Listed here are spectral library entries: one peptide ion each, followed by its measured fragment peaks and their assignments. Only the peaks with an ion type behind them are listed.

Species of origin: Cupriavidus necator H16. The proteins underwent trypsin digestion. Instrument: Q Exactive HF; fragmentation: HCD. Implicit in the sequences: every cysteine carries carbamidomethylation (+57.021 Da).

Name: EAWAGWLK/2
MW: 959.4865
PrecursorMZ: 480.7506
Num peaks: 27
84.045 6 Imm-E-H2O
84.081 7 Imm-K-NH3
86.097 33 Imm-L/I
102.055 10 a1
129.102 10 y1-H2O
130.086 9 y1-NH3
147.113 24 y1
159.092 100 Imm-W
173.092 26 a2
183.077 15 b2-H2O
201.087 8 b2
230.129 4 internal AW-CO
242.186 3 y2-H2O
244.108 11 internal GW
258.124 7 internal AW
260.197 21 y2
315.145 15 internal WAG
369.156 24 b3-H2O
372.198 18 y6-NH3 2+
380.711 3 y6 2+
428.230 4 internal AGWL
440.193 4 b4-H2O
446.276 6 y3
497.215 4 b5-H2O
503.298 41 y4
574.335 51 y5
760.415 15 y6
Confidence in the match: almost certain

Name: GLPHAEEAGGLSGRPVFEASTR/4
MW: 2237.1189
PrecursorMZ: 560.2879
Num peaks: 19
171.113 10 b2
175.119 15 y1
186.087 8 internal AGG
235.119 14 internal PH
434.236 11 y4
476.266 14 b5
563.280 6 y5
564.240 9 internal PHAEE
603.815 100 y11 2+
660.358 12 y12 2+
688.867 17 y13 2+
690.013 7 y20 3+
717.379 32 y14 2+
734.346 11 b7
752.898 7 y15 2+
805.381 7 b8
906.469 14 y8
917.461 12 y18 2+
919.427 22 b10
Confidence in the match: almost certain